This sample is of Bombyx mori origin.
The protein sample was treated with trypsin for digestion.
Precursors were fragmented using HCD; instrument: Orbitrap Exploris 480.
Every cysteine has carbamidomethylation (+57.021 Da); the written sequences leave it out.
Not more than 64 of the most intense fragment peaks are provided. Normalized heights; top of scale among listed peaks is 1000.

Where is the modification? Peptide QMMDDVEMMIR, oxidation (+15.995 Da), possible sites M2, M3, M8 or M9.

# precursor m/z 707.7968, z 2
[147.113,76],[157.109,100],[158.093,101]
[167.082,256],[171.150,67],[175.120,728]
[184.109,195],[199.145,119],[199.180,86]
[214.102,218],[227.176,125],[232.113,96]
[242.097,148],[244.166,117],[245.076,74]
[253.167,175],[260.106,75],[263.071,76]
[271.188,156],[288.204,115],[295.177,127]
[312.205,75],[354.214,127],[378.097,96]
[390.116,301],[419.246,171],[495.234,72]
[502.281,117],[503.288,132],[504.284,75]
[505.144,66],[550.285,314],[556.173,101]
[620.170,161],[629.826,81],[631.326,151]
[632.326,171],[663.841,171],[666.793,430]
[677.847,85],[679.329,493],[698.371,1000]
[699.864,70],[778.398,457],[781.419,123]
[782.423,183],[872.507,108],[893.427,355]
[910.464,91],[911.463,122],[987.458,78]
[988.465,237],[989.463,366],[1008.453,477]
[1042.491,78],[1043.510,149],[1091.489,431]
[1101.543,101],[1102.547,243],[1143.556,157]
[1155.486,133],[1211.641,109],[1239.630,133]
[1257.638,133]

The site that agrees with b2 at 260.106 and y9 at 1155.486 is M3 and not M2. It is M3, and not M8, that fits y5 at 679.329, y6 at 778.398 and y8 at 1008.453. Fits M3, not M9: y5 at 679.329, y6 at 778.398 and y8 at 1008.453. The modification is on M3: QMM[Oxidation]DDVEMMIR.

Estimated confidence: 0.99
Marked peaks:
y1 175.120
y5 679.329
y8 1008.453
y6 778.398
y9-64 1091.489
y7 893.427
y4 550.285
b3-17 390.116
y3 419.246
b5-17 620.170
b2-18 242.097
y9 1155.486
y2 288.204
y1-17 158.093
y1-18 157.109
M[Oxidation]DD internal 378.097
a2 232.113
b2 260.106
b4-17 505.144